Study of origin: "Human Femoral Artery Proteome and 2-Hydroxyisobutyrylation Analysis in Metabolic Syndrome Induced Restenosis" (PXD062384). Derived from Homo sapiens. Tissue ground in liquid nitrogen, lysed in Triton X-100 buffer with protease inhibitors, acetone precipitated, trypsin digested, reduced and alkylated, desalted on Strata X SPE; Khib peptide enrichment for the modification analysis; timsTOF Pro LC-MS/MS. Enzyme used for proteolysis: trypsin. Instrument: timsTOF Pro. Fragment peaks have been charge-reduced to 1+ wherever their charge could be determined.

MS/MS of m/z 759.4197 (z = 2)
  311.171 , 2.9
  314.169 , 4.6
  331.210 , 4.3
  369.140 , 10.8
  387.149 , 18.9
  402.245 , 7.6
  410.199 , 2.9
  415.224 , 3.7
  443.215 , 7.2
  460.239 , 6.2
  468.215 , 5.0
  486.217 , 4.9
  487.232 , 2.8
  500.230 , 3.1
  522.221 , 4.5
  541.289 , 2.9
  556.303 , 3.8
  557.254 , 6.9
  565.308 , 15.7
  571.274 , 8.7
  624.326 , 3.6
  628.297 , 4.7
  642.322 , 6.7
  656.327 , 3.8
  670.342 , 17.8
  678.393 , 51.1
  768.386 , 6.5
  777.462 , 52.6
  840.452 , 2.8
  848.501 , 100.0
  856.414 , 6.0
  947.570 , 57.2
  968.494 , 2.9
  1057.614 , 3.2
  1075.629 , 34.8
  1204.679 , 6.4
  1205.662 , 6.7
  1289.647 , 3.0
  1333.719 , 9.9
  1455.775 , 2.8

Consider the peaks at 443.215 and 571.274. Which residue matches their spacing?
Here the gap is 128.059, a match for glutamine (Q) with its residue mass of 128.059.

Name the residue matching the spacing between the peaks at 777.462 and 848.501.
The residue matching the gap of 71.039 is alanine (A), residue mass 71.037.

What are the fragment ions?
331.210,y3+ +GVR
402.245,y4+ +A
565.308,y5+ +Y
678.393,y6+ +I
777.462,y7+ +V
848.501,y8+ +A
947.570,y9+ +V
1075.629,y10+ +Q
1204.679,y11+ +E
1333.719,y12+ +E
314.169,b3+ +AIE
443.215,b4+ +E
571.274,b5+ +Q
670.342,b6+ +V
840.452,b8+ +AV
369.140,internal-EEQ-H2O
387.149,internal-EEQ

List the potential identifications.
- AIEEQVAVIYAGVR, very strong, 99%

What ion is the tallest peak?
m/z 848.501 corresponds to y8+, i.e. the last 8 residues (AVIYAGVR), charge 1+.

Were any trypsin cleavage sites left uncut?
None.